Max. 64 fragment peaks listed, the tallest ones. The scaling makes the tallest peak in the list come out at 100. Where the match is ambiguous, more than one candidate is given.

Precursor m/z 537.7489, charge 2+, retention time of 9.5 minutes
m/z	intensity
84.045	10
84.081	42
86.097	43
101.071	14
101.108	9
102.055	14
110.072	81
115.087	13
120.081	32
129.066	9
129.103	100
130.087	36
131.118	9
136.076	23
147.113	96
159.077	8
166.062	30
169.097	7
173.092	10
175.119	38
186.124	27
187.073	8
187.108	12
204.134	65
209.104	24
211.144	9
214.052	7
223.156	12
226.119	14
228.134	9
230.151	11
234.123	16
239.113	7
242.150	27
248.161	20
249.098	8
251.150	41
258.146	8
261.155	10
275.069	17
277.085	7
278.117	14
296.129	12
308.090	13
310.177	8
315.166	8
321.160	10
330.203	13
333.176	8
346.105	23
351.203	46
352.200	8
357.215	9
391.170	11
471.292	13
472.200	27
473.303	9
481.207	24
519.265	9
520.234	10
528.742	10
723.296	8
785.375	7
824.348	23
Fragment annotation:
147.113  y1+ +K
204.134  y2+ +G
333.176  y3+ +E
723.296  y6+ +C[+57.0215]TE
824.348  y7+ +T
481.207  y8++ +H
251.150  b2+ +IH
352.200  b3+ +T
129.103  y1-H2O+
130.087  y1-NH3+
186.124  y2-H2O+
187.108  y2-NH3+
315.166  y3-H2O+
472.200  y8-H2O++
223.156  a2+
528.742  precursor-H2O++
84.045  E-H2O immonium
84.081  K-NH3 immonium
86.097  L/I immonium
101.108  K immonium
102.055  E immonium
110.072  H immonium
Ranking:
* IHTC[+57.0215]TEEGK | almost certain
PTMs: carbamidomethylation on C4; Elemental formula: C43H71N13O17S; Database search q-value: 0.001; Source protein: Serine/threonine-protein kinase VRK1 (vrk-1, Q19848); Organism: Caenorhabditis elegans; Measured neutral mass: 1073.483 Da; Order not shown by the fragments: C4-E6

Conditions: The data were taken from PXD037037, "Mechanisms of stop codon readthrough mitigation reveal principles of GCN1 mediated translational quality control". Species in the dataset: Caenorhabditis elegans and Homo sapiens. The digesting enzyme was trypsin. Fragmentation: HCD; instrument: Q Exactive HF.